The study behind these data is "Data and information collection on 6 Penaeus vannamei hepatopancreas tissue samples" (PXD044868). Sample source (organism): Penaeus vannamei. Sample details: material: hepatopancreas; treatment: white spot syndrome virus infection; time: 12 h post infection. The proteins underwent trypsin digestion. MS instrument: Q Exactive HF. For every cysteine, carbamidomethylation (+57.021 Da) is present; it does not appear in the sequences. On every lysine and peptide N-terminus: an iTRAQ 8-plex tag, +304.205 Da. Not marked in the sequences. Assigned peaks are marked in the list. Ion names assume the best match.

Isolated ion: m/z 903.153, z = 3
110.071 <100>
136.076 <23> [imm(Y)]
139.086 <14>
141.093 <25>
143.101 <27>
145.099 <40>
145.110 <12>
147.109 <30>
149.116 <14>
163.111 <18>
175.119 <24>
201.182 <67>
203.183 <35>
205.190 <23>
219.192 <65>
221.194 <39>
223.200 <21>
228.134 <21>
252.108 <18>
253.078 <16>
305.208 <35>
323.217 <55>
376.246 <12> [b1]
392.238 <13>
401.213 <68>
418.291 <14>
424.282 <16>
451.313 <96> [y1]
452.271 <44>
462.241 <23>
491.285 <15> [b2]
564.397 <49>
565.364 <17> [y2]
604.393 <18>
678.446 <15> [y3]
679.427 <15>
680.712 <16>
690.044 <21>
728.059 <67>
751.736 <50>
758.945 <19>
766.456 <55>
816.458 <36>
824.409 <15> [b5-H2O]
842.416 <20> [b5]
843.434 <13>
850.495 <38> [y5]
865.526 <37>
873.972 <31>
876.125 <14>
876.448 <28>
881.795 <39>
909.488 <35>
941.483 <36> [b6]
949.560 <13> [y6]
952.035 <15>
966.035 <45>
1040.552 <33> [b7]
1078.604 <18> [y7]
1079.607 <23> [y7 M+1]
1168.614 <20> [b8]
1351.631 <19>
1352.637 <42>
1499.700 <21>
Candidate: ADYSTVVQFSNIEVGDLNK
Confidence in the match: firm
Intensity explained: 20%; Bond coverage: 12 of 18; Precursor neutral mass: 2706.437 Da; Cleavage: one end was not made by the enzyme; Residues the ladder does not order: Y3-T5, F9-I12, G15-D16